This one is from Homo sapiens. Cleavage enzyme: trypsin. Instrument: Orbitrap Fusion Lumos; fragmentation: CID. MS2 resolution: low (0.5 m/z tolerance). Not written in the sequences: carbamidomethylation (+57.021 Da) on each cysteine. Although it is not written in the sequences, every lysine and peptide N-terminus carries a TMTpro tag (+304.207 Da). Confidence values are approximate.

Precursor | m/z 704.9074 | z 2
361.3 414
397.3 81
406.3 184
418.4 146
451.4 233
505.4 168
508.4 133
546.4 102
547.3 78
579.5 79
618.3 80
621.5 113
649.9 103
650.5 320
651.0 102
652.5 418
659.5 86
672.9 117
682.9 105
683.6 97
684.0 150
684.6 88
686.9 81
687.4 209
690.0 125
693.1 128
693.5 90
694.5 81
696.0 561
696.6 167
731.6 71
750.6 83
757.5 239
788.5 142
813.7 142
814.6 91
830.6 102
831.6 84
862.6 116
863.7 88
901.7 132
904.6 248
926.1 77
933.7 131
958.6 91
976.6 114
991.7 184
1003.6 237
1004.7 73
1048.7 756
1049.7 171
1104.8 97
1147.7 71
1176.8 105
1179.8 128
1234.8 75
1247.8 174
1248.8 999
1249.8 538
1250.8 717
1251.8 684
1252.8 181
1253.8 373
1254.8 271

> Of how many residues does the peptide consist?
10 residues in total.

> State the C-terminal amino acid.
Arginine, symbol R.

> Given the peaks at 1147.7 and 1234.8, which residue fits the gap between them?
The match is serine (S): gap 87.1, residue mass 87.0.

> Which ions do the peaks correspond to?
361.3: y3 +VSR, 757.5: y7, 904.6: y8 +F, 1003.6: y9 +V, 406.3: b1 +T, 505.4: b2 +V, 652.5: b3 +F, 862.6: b5 +PL, 933.7: b6 +A, 1048.7: b7 +D, 1147.7: b8 +V, 1234.8: b9 +S, 731.6: b4-H2O, 696.0: precursor-H2O 2+, 1004.7: y9 isotope, 1049.7: b7 isotope

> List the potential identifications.
TVFPLADVSR
Reliability: 99%